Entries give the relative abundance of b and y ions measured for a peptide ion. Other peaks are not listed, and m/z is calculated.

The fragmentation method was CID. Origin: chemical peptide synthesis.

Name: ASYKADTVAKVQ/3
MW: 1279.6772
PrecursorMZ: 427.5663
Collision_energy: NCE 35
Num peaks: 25
147.076 3 y_1
159.076 15 b_2
223.142 3 y_4++
246.145 2 y_2
272.676 11 y_5++
318.653 2 b_6++
322.140 1 b_3
323.200 2 y_6++
369.177 13 b_7++
374.240 8 y_3
380.714 1 y_7++
416.232 7 y_8++
418.711 13 b_8++
445.277 100 y_4
450.235 2 b_4
454.230 3 b_9++
480.280 4 y_9++
521.272 4 b_5
544.345 11 y_5
561.811 88 y_10++
567.811 6 b_11++
636.299 4 b_6
645.393 1 y_6
737.346 28 b_7
836.415 2 b_8

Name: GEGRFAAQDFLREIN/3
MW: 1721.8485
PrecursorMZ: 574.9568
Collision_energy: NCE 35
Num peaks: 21
396.224 2 y_6++
400.194 1 b_4
409.201 4 b_8++
466.715 6 b_9++
517.767 2 y_8++
531.289 10 y_4
540.249 9 b_10++
588.804 1 y_10++
596.791 3 b_11++
618.299 1 b_6
644.373 8 y_5
674.841 4 b_12++
689.337 2 b_7
739.363 11 b_13++
740.389 10 y_12++
768.900 2 y_13++
791.441 3 y_6
795.905 100 b_14++
817.395 1 b_8
906.468 4 y_7
932.422 1 b_9

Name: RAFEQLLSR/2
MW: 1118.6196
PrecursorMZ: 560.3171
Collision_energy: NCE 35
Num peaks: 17
175.119 29 y_1
228.146 6 b_2
244.663 26 y_4++
262.151 12 y_2
316.661 4 b_5++
373.214 4 y_6++
375.214 20 b_3
473.261 6 b_8++
488.319 18 y_4
504.257 87 b_4
616.378 100 y_5
632.315 44 b_5
745.420 86 y_6
858.483 80 b_7
892.489 49 y_7
945.515 57 b_8
963.526 82 y_8

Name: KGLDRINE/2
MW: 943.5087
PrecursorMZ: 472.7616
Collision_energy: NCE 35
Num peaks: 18
148.060 1 y_1
186.124 2 b_2
262.103 5 y_2
285.672 2 b_5++
299.208 3 b_3
342.214 2 b_6++
375.187 2 y_3
380.203 1 y_6++
399.235 28 b_7++
408.714 29 y_7++
414.235 12 b_4
531.289 20 y_4
570.336 3 b_5
646.315 14 y_5
683.420 5 b_6
759.400 14 y_6
797.463 2 b_7
816.421 100 y_7

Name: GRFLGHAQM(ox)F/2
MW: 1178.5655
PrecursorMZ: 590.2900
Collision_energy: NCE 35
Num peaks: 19
214.130 3 b_2
313.122 16 y_2
334.685 2 b_6++
361.198 3 b_3
370.204 3 b_7++
434.233 33 b_8++
441.180 6 y_3
474.282 14 b_4
507.751 100 b_9++
512.217 9 y_4
531.304 9 b_5
561.779 2 y_9++
649.276 5 y_5
668.363 32 b_6
706.298 11 y_6
739.400 25 b_7
819.382 1 y_7
867.458 22 b_8
966.450 3 y_8

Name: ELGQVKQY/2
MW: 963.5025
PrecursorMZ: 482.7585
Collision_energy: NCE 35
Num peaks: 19
182.081 95 y_1
243.134 13 b_2
269.155 4 y_4++
300.155 5 b_3
310.140 23 y_2
328.192 1 b_6++
333.184 4 y_5++
361.695 14 y_6++
392.222 30 b_7++
418.237 6 y_7++
428.214 9 b_4
438.235 100 y_3
527.282 18 b_5
537.303 61 y_4
655.377 16 b_6
665.362 6 y_5
722.383 51 y_6
783.436 65 b_7
835.467 4 y_7

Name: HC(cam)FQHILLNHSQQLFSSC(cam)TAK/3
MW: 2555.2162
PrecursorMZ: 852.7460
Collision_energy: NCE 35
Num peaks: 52
283.634 12 y_5++
298.097 25 b_2
327.150 8 y_6++
355.645 17 b_5++
400.684 12 y_7++
412.187 17 b_6++
445.165 17 b_3
457.226 21 y_8++
468.729 21 b_7++
479.228 12 y_4
521.255 17 y_9++
525.271 8 b_8++
566.260 29 y_5
573.224 33 b_4
582.293 29 b_9++
585.285 12 y_10++
628.801 29 y_11++
650.822 46 b_10++
653.292 75 y_6
694.338 54 b_11++
697.330 58 y_12++
710.283 54 b_5
754.352 58 y_13++
758.367 63 b_12++
800.361 92 y_7
810.894 71 y_14++
822.397 100 b_13++
823.367 92 b_6
867.436 33 y_15++
878.939 54 b_14++
913.445 75 y_8
923.978 29 y_16++
936.451 42 b_7
952.473 63 b_15++
992.507 67 y_17++
995.989 17 b_16++
1039.505 17 b_17++
1041.503 46 y_9
1049.535 63 b_8
1056.536 29 y_18++
1119.520 12 b_18++
1130.071 83 y_19++
1163.578 46 b_9
1169.562 46 y_10
1205.563 42 b_20++
1210.086 58 y_20++
1256.594 50 y_11
1300.637 12 b_10
1387.669 8 b_11
1393.653 17 y_12
1507.696 8 y_13
1620.780 4 y_14

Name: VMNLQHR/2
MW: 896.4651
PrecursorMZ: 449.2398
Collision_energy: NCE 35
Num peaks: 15
175.119 10 y_1
231.116 8 b_2
277.164 3 y_4++
312.178 14 y_2
334.185 24 y_5++
345.159 11 b_3
362.184 4 b_6++
399.706 33 y_6++
440.236 100 y_3
458.243 3 b_4
553.320 14 y_4
586.302 4 b_5
667.363 47 y_5
723.361 6 b_6
798.404 4 y_6

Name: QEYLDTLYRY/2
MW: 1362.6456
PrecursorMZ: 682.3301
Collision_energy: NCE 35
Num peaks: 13
258.108 12 b_2
338.182 38 y_2
421.172 12 b_3
501.246 100 y_3
534.256 12 b_4
553.779 12 y_8++
591.793 44 b_9++
614.330 44 y_4
649.283 25 b_5
715.377 81 y_5
830.404 94 y_6
943.488 25 y_7
1106.552 38 y_8

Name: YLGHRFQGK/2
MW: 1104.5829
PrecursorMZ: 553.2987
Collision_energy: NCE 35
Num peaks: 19
204.134 10 y_2
277.155 11 b_2
314.172 4 b_5++
332.193 2 y_3
334.176 3 b_3
386.714 11 y_6++
415.225 100 y_7++
451.735 13 b_7++
471.235 34 b_4
479.261 11 y_4
480.246 19 b_8++
627.336 14 b_5
635.362 16 y_5
772.421 11 y_6
774.405 10 b_6
829.443 72 y_7
902.463 24 b_7
942.527 3 y_8
959.485 10 b_8

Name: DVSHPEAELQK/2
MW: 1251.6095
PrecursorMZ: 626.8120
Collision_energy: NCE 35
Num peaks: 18
275.171 1 y_2
388.255 6 y_3
407.719 2 y_7++
439.194 19 b_4
476.248 17 y_8++
517.298 2 y_4
519.764 22 y_9++
569.299 13 y_10++
588.335 6 y_5
665.289 3 b_6
717.378 3 y_6
736.326 2 b_7
814.430 100 y_7
865.369 12 b_8
951.489 4 y_8
978.453 8 b_9
1038.521 5 y_9
1106.511 10 b_10

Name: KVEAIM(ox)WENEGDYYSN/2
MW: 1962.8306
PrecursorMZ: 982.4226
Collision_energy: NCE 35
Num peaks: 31
357.213 7 b_3
383.156 23 y_3
428.250 9 b_4
541.334 50 b_5
546.219 12 y_4
559.271 2 b_9++
623.792 2 b_10++
652.303 1 b_11++
661.246 4 y_5
688.370 41 b_6
709.816 7 b_12++
718.268 20 y_6
791.348 43 b_13++
847.310 20 y_7
872.880 93 b_14++
874.449 65 b_7
916.396 100 b_15++
961.353 48 y_8
1003.492 59 b_8
1090.396 28 y_9
1117.535 22 b_9
1246.577 50 b_10
1276.475 41 y_10
1303.599 11 b_11
1418.626 37 b_12
1423.511 35 y_11
1536.595 7 y_12
1581.689 55 b_13
1607.632 7 y_13
1736.674 5 y_14
1744.752 25 b_14

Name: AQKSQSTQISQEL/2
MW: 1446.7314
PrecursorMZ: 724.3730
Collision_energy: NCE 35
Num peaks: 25
261.145 6 y_2
328.198 9 b_3
389.203 7 y_3
415.230 5 b_4
430.217 3 b_8++
476.235 33 y_4
486.759 2 b_9++
530.275 2 b_10++
543.289 27 b_5
589.319 19 y_5
594.304 14 b_11++
624.825 7 y_11++
630.321 15 b_6
658.826 61 b_12++
688.854 8 y_12++
731.368 8 b_7
818.425 14 y_7
859.427 28 b_8
905.457 18 y_8
972.511 100 b_9
1033.516 6 y_9
1059.543 20 b_10
1120.548 22 y_10
1187.601 21 b_11
1248.643 20 y_11